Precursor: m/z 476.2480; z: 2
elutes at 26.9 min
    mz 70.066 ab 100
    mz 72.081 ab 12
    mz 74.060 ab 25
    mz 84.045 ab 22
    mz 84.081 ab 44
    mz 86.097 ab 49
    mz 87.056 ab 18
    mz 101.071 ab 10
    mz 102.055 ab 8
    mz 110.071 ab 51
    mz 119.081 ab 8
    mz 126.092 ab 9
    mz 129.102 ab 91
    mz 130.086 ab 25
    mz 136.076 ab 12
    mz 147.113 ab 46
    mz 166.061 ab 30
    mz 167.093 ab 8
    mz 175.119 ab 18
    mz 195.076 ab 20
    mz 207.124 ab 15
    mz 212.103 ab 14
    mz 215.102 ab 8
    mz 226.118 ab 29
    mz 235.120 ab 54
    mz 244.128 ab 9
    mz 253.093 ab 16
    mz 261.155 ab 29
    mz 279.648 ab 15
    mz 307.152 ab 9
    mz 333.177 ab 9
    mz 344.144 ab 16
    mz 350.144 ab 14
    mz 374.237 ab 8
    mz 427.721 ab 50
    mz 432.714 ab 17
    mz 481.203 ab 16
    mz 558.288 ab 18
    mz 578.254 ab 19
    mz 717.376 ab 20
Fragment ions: 147.113 = y1; 261.155 = y2; 374.237 = y3; 717.376 = y6; 427.721 = y7^2+; 235.120 = b2; 350.144 = b3; 578.254 = b5; 129.102 = y1-H2O; 130.086 = y1-NH3; 244.128 = y2-NH3; 207.124 = a2; 215.102 = internal-DV; 253.093 = internal-HD; 344.144 = internal-DVE; 481.203 = internal-HDVE; 70.066 = imm(P); 72.081 = imm(V); 84.045 = imm(E-H2O); 84.081 = imm(K-NH3); 86.097 = imm(L/I); 87.056 = imm(N); 102.055 = imm(E); 110.071 = imm(H)
Best match: PHDVEINK
Confidence in the match: 0.99
Modifications: none
Formula: C41H66N12O14
Calculated monoisotopic mass: 950.4821 Da
Precursor error: -0.7 ppm
Protein: Vesicle-associated membrane protein-associated protein B (Vapb, Q9QY76)
Location: 132-139
Protein's organism: Mus musculus
Precursor neutral mass: 950.481 Da

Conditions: The analysed material came from Mus musculus. The protease here was trypsin. Peptides were fragmented with HCD and the spectra were recorded on Q Exactive Plus.